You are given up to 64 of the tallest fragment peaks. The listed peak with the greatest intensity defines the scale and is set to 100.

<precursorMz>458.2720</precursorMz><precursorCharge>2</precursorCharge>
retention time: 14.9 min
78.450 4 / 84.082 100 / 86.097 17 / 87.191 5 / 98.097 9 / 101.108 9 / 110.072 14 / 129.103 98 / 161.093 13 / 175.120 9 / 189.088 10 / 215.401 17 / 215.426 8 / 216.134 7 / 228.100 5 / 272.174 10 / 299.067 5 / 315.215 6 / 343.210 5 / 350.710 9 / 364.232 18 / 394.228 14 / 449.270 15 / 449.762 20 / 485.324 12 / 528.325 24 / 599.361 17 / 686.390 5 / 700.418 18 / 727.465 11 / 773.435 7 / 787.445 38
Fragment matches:
84.082,imm(K-NH3)
101.108,a1
175.120,y1
216.134,b2
272.174,y2
343.210,y3
350.710,y7^2
394.228,y8^2
449.270,prec-H2O^2
449.762,prec-NH3^2
528.325,y5
599.361,y6
700.418,y7
787.445,y8
First choice: KSTAGKAPR (confidence 99%)
Formula: C38H70N14O12
Monoisotopic mass: 914.5298 Da
Mass error: -0.3 ppm
Intensity explained: 53%
Bonds covered: 7 of 8
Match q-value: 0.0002
From protein: Histone H3 (PF3D7_0610400, C6KSV0)
Protein positions: 10-18
Residues the ladder does not order: G5-K6

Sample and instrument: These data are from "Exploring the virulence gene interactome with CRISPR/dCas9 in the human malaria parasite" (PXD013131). Source species: Plasmodium falciparum 3D7. The sample: strain: 3D7. Proteins were cut into peptides with trypsin. Which instrument and fragmentation? Q Exactive HF-X and HCD.